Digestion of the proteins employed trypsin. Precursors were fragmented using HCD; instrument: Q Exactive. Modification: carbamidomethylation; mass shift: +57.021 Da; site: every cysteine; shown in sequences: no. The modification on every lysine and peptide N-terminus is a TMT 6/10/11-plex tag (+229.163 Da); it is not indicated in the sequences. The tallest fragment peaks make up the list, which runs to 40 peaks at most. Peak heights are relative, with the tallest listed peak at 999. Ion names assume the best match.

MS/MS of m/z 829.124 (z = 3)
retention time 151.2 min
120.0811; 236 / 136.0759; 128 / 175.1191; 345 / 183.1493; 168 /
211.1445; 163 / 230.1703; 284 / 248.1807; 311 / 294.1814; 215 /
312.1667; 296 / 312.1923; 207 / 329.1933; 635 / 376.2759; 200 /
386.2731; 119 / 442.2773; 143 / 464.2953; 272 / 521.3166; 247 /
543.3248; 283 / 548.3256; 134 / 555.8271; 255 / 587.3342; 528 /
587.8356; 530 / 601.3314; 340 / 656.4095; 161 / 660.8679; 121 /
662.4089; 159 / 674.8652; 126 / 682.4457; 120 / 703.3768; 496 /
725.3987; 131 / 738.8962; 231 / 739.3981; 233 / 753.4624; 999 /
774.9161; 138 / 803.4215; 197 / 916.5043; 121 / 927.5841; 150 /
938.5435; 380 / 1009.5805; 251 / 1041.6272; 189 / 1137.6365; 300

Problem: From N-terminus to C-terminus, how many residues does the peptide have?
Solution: Length: 21 residues.

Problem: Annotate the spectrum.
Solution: 120.0811 -> imm. F, 175.1191 -> y1, 183.1493 -> internal PL-CO, 211.1445 -> internal PL, 230.1703 -> intact tag, 294.1814 -> internal PLT-H2O, 312.1667 -> y3-NH3, 312.1923 -> internal PLT, 329.1933 -> y3, 386.2731 -> b1, 442.2773 -> y4, 464.2953 -> b6^2, 521.3166 -> b7^2, 543.3248 -> y5, 601.3314 -> b8^2, 656.4095 -> y6, 674.8652 -> b9^2, 682.4457 -> b4-NH3, 703.3768 -> b10^2, 738.8962 -> b11^2, 739.3981 -> b11^2+i, 753.4624 -> y7, 927.5841 -> b6, 938.5435 -> y9, 1009.5805 -> y10, 1041.6272 -> b7, 1137.6365 -> y12

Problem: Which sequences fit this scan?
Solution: RISIVENCFGAAGQPLTIPGR [99%]

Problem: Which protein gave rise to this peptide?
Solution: Pleckstrin homology domain-containing family F member 2 (PLEKHF2, Q9H8W4), residues 14 to 34.

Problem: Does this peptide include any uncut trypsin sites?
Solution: Total missed: 1 (after R1).

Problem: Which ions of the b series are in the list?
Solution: b1, b6, b7, b8, b9, b10 and b11.